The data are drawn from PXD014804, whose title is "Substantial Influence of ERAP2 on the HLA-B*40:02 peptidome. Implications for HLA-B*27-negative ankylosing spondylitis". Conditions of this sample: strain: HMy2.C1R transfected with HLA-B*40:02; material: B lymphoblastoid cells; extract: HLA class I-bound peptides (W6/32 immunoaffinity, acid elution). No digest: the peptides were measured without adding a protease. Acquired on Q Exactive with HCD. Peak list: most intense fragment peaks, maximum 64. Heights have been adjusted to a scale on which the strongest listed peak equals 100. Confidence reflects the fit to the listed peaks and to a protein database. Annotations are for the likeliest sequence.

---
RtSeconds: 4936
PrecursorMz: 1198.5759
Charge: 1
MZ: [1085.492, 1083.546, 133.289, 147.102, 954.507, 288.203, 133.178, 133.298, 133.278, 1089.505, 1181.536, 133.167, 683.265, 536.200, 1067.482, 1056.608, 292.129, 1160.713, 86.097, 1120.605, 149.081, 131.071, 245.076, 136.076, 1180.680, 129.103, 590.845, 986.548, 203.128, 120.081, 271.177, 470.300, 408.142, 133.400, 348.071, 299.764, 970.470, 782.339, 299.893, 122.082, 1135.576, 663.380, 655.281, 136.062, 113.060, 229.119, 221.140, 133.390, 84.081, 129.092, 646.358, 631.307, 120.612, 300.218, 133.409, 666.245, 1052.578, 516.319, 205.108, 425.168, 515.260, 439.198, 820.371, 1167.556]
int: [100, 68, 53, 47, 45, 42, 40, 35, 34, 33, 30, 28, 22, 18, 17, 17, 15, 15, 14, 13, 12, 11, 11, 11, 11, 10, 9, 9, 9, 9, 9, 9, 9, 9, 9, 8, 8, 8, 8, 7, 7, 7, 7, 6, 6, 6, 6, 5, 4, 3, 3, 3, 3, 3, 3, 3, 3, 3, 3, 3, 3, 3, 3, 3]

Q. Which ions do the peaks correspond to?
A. 1083.546 y8, 954.507 y7, 288.203 y2, 1181.536 prec-NH3, 683.265 b5, 536.200 b4, 1067.482 b8, 86.097 L/I immonium, 245.076 b2, 136.076 Y immonium, 120.081 F immonium, 408.142 b3, 782.339 b6, 663.380 y5, 646.358 y5-NH3, 666.245 b5-NH3, 516.319 y4, 439.198 int(YQF)

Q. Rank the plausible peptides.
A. DEYQFVERL, probability 99%

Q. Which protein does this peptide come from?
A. Large ribosomal subunit protein mL49 (MRPL49, Q13405), residues 43 to 51.

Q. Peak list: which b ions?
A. b2, b3, b4, b5, b6 and b8.

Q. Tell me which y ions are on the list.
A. y2, y4, y5, y7 and y8.